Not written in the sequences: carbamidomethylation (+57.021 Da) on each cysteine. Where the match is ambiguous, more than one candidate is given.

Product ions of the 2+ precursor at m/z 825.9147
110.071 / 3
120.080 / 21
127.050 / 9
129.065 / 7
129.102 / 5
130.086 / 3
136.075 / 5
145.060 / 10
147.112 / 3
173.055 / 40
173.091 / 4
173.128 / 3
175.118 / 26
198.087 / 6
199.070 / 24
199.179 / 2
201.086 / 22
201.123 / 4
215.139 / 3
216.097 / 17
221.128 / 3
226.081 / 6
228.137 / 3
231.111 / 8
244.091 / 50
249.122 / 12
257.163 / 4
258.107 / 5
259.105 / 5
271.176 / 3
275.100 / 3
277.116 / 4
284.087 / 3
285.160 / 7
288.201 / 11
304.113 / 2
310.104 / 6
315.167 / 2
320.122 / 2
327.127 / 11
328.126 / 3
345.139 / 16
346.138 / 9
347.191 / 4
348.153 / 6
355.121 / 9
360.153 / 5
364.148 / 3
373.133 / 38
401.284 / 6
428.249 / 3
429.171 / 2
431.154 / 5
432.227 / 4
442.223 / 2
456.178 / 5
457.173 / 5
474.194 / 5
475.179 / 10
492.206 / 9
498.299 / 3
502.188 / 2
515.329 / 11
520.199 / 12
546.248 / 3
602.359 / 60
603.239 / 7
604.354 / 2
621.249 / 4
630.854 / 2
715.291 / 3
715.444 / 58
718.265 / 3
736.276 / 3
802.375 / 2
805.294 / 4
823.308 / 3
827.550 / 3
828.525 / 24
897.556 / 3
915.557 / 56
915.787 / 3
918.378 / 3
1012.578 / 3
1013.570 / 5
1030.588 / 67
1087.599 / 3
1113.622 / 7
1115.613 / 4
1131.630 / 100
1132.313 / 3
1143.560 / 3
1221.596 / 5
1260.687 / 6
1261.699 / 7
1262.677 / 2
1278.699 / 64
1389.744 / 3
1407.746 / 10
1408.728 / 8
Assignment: N(deam)GAEFTDSLISNLLR (confidence 99%)
Formula: C71H115N19O26 | Theoretical neutral mass: 1649.8261 Da | Share of listed intensity explained: 81% | Source protein: ATP-dependent RNA helicase DHX8 (DHX8, Q14562) | Protein positions: 73-87 | Order not shown by the fragments: N1-G2
Fragment ions:
ion	m/z
F immonium	120.080
int. GA	129.065
a2	145.060
b2	173.055
int. AE-CO	173.091
int. SL-CO	173.128
y1	175.118
int. AE	201.086
int. SL	201.123
a3	216.097
int. FT-CO	221.128
b3-H2O	226.081
int. FT-H2O	231.111
b3	244.091
int. FT	249.122
int. GAE	258.107
int. EF-H2O	259.105
y2-NH3	271.176
int. EF	277.116
y2	288.201
int. TDS	304.113
int. ISN	315.167
a4	345.139
int. FTD-H2O	346.138
int. AEF	348.153
b4-H2O	355.121
int. FTD	364.148
b4	373.133
y3	401.284
int. LISN	428.249
a5	492.206
y4-NH3	498.299
b5-H2O	502.188
y4	515.329
b5	520.199
y5	602.359
b6-H2O	603.239
b6	621.249
y11-H2O++	630.854
y6	715.444
b7-H2O	718.265
b7	736.276
b8-H2O	805.294
b8	823.308
y7	828.525
y8	915.557
b9-H2O	918.378
y9-H2O	1012.578
y9	1030.588
y10-H2O	1113.622
y10	1131.630
y11-H2O	1260.687
y11-H2O 13C	1261.699
y11	1278.699
y12	1407.746

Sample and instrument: Sample source (organism): Homo sapiens. Sample conditions: strain: A549; material: cell lysate immunoprecipitate; extract: anti-FLAG immunoprecipitation. Digest: trypsin. Data were collected with HCD fragmentation on Orbitrap Exploris 480.